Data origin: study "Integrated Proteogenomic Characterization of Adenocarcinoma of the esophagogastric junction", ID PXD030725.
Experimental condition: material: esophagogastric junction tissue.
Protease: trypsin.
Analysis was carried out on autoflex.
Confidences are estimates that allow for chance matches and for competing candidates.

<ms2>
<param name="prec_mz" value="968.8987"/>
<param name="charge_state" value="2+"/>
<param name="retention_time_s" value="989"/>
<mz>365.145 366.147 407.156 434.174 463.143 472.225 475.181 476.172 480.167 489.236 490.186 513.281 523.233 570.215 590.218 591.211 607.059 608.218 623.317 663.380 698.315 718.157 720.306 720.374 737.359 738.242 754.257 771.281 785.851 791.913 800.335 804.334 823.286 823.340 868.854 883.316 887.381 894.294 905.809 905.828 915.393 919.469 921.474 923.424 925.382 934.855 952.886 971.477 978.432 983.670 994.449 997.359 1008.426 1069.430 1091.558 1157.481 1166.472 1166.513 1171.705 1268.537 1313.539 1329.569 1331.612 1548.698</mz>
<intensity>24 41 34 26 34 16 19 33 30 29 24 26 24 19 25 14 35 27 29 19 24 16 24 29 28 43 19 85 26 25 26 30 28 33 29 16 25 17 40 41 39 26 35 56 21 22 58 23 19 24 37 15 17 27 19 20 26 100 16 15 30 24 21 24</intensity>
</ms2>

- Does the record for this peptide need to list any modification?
  No reportable modification.

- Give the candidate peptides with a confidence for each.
  1) SNYDQYGDAGENQGYQK: 99%

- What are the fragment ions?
  365.145 b3, 407.156 int. YDQ, 463.143 b4-NH3, 480.167 b4, 570.215 int. YDQY, 590.218 b5-H2O, 591.211 b5-NH3, 623.317 y5, 720.306 y13-H2O^2+, 737.359 y6, 754.257 b6-NH3, 771.281 b6, 923.424 y8, 925.382 y16^2+, 994.449 y9, 997.359 b9-NH3, 1166.513 y11, 1329.569 y12